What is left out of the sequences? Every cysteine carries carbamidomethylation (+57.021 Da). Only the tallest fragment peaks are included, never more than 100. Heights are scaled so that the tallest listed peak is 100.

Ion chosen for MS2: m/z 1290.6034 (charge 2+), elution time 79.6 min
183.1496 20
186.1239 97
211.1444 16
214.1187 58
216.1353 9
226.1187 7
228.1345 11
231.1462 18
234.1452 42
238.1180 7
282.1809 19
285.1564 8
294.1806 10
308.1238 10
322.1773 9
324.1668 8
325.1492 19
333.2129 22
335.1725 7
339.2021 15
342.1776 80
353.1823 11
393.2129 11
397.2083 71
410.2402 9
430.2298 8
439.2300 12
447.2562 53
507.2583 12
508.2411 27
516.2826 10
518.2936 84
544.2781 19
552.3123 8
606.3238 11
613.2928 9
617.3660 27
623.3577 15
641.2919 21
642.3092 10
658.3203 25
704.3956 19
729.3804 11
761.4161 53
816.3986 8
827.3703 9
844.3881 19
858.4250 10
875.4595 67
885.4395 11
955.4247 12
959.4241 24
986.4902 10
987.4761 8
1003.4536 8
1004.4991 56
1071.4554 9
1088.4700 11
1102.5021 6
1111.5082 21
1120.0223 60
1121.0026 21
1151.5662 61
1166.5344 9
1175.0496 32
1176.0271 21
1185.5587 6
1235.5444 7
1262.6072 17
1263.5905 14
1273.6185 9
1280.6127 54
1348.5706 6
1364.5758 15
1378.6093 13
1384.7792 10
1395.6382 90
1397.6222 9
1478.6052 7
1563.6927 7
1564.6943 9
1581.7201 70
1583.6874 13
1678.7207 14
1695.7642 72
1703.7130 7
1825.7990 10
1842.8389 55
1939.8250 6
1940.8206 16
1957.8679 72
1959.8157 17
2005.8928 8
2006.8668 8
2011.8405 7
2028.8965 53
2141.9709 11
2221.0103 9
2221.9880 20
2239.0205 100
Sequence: NVQPLADFNWDEFENGSVANVSK (confident)
Modifications: none
Molecular formula: C114H166N30O39
Theoretical neutral mass: 2579.1928 Da
Explained intensity: 80%
Protein match: Small ribosomal subunit protein bS1 (PBR_2594, D8DYU9)
Species: Segatella baroniae
Observed mass: 2579.192 Da
Annotated peaks: {"y2": 234.1452, "y3": 333.2129, "y4": 447.2562, "y5": 518.2936, "y6": 617.3660, "y7": 704.3956, "y8": 761.4161, "y9": 875.4595, "y10": 1004.4991, "y11": 1151.5662, "y12": 1280.6127, "y13": 1395.6382, "y14": 1581.7201, "y15": 1695.7642, "y16": 1842.8389, "y17": 1957.8679, "y18": 2028.8965, "y19": 2141.9709, "y20": 2239.0205, "y20^2": 1120.0223, "b2": 214.1187, "b3": 342.1776, "b4": 439.2300, "b5": 552.3123, "b6": 623.3577, "b8": 885.4395, "b10": 1185.5587, "y2-H2O": 216.1353, "y4-NH3": 430.2298, "y9-NH3": 858.4250, "y10-H2O": 986.4902, "y10-NH3": 987.4761, "y12-H2O": 1262.6072, "y12-NH3": 1263.5905, "y13-NH3": 1378.6093, "y14-H2O": 1563.6927, "y14-NH3": 1564.6943, "y15-NH3": 1678.7207, "y16-NH3": 1825.7990, "y17-H2O": 1939.8250, "y17-NH3": 1940.8206, "y20-H2O": 2221.0103, "y20-NH3": 2221.9880, "y20-NH3^2": 1111.5082, "y21-H2O^2": 1175.0496, "b3-H2O": 324.1668, "b3-NH3": 325.1492, "b6-NH3": 606.3238, "a2": 186.1239, "int PL-CO": 183.1496, "int PL": 211.1444, "int QP": 226.1187, "int VQ": 228.1345, "int PLA": 282.1809, "int VAN": 285.1564, "int QPL": 339.2021, "int PLAD": 397.2083, "int QPLA": 410.2402, "int PLADF": 544.2781, "int PLADFN": 658.3203}

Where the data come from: The sample under study is from Segatella baroniae B14. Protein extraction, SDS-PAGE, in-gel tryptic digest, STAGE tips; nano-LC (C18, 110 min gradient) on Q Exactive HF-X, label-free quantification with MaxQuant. Sample details: strain: B14; material: cells; medium: M2-B. Proteolysis was carried out with trypsin. Tandem mass spectra were obtained by HCD.